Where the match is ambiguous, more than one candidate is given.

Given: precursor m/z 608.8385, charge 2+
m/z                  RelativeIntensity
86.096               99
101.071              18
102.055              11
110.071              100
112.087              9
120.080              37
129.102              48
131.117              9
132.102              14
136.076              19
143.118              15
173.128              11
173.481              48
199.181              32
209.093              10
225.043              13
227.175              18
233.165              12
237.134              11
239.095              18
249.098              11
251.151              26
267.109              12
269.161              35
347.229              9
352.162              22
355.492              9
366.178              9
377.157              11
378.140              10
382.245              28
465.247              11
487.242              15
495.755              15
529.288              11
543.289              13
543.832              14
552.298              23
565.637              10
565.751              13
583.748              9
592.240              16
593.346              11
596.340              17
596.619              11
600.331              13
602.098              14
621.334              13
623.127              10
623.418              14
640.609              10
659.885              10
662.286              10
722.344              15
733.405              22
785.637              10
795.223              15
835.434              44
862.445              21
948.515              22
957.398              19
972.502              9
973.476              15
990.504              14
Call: ILQEHVDLHL
Probability correct: 0.99
Runners-up: none
Chemical formula: C55H89N15O16
Monoisotopic mass: 1215.6612 Da
Mass error: +1.0 ppm
Explained intensity: 58%
From protein: Zinc finger-containing ubiquitin peptidase 1 (ZUP1, Q96AP4)
Organism: Homo sapiens
Precursor neutral mass: 1215.662 Da
Order not shown by the fragments: V6-D7
Peaks accounted for:
ion	m/z
L/I immonium	86.096
Q immonium	101.071
E immonium	102.055
H immonium	110.071
y1	132.102
a2	199.181
b2	227.175
internal HV	237.134
internal EH-H2O	249.098
y2-H2O	251.151
internal EH	267.109
y2	269.161
internal HVD	352.162
internal EHV	366.178
y3	382.245
internal HVDL	465.247
y8-NH3^2	487.242
y8^2	495.755
b9^2	543.289
y9^2	552.298
y5	596.340
parent-NH3^2	600.331
b5	621.334
y6	733.405
b7	835.434
y7	862.445
b8	948.515
y8-H2O	972.502
y8-NH3	973.476
y8	990.504

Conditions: The sample comes from Homo sapiens. The study characterises the HLA class I immunopeptidome of an Ewing sarcoma cell line expressing HLA-A*02:01 to find presented epitopes of the tumour-associated antigen LOXHD1. Cells were analysed before and after interferon gamma exposure, and the eluted peptides were fractionated into pools before LC-MS. The sample: run type: fraction series; strain: SK-N-MC expressing HLA-A*02:01; material: cells; health: Ewing sarcoma; treatment: interferon gamma; dose: 100 IU/mL; time: 24 h; extract: HLA class I peptides (bb7.2 immunoprecipitation); fraction: 3. Was there a digestion step? No, the peptides were measured without protease treatment. The instrument was Orbitrap Fusion, and the fragmentation method was HCD.